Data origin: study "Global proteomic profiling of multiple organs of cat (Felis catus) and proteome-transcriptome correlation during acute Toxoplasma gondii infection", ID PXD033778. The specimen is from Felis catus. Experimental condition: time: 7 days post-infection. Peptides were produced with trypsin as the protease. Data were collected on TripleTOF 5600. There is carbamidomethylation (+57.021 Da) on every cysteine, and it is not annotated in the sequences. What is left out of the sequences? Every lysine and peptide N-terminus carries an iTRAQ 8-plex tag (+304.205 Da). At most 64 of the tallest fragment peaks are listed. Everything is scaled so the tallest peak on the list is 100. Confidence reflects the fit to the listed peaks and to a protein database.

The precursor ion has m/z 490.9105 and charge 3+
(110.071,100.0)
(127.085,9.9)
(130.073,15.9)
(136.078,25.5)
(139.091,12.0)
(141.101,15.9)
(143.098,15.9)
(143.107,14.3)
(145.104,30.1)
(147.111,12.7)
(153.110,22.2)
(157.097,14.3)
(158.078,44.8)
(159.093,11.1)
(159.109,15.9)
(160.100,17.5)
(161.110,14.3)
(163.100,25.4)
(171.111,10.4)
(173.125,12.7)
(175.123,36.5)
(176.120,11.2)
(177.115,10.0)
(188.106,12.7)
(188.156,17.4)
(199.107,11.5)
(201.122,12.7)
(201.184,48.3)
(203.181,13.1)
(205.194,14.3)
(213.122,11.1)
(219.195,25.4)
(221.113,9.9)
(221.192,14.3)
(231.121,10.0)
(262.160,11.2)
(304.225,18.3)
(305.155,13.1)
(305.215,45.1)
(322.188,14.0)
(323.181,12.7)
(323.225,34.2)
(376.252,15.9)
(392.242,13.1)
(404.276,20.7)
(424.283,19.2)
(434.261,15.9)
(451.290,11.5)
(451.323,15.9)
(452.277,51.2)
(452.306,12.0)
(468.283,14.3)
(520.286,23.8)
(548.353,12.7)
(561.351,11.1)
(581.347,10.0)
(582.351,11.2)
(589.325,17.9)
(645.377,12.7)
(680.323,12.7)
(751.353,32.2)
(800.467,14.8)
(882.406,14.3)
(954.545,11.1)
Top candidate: FHMACPTFR (confidence 0.99)
Mods: only the fixed ones
Elemental formula: C59[13C]7H99N18[15N]O15S2
Calculated mass: 1469.7215 Da
Error: -8.0 ppm
Intensity explained: 28%
Cleavages seen: 6 of 8
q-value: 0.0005
Protein: F-box protein 3 (FBXO3, A0ABI7Z207)
Residues: 399-407
Organism: Felis catus
Measured neutral mass: 1469.710 Da
Fragment matches:
322.188,y2
520.286,y4
680.323,y5
751.353,y6
882.406,y7
452.277,b1
305.155,y2-NH3
424.283,a1
561.351,a2
110.071,immonium H
305.215,intact tag